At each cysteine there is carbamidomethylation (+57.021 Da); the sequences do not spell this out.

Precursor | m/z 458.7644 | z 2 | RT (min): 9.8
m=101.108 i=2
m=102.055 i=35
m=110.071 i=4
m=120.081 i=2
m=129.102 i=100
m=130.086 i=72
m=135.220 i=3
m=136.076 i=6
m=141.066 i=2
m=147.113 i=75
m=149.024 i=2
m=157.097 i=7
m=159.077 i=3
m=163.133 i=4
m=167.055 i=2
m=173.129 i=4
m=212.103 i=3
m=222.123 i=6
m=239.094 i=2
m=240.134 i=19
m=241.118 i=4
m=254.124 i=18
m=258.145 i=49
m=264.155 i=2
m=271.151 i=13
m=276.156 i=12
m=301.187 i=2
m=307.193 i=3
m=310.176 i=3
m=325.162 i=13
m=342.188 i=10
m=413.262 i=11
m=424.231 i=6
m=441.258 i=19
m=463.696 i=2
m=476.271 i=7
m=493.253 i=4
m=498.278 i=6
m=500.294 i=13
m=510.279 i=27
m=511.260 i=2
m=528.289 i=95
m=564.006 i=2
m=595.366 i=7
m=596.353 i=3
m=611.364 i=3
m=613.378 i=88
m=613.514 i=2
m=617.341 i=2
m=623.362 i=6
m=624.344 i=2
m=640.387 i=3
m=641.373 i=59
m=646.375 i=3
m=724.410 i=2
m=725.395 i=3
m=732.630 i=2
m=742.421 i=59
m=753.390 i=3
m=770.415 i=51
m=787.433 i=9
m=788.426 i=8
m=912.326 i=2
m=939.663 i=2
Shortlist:
- NRAVSIEK, 0.99
Modifications: none; Theoretical neutral mass: 915.5138 Da; Bond coverage: 6 of 7; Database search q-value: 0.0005; Observed mass: 915.514 Da
Annotation:
ion	m/z
y(1)	147.113
y(2)	276.156
y(4)	476.271
y(6)	646.375
b(2)	271.151
b(3)	342.188
b(4)	441.258
b(5)	528.289
b(6)	641.373
b(7)	770.415
y(1)-H2O	129.102
y(1)-NH3	130.086
y(2)-H2O	258.145
b(2)-NH3	254.124
b(3)-NH3	325.162
b(4)-NH3	424.231
b(5)-H2O	510.279
b(5)-NH3	511.260
b(6)-H2O	623.362
b(6)-NH3	624.344
b(7)-NH3	753.390
a(4)	413.262
a(5)	500.294
a(6)	613.378
a(7)	742.421
K immonium	101.108
E immonium	102.055

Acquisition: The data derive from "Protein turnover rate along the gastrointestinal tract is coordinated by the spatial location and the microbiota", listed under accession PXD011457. Sampled organism(s): Mus musculus. Experimental condition: fraction: SAX fraction pH 11. Protease: trypsin. Fragmented using HCD.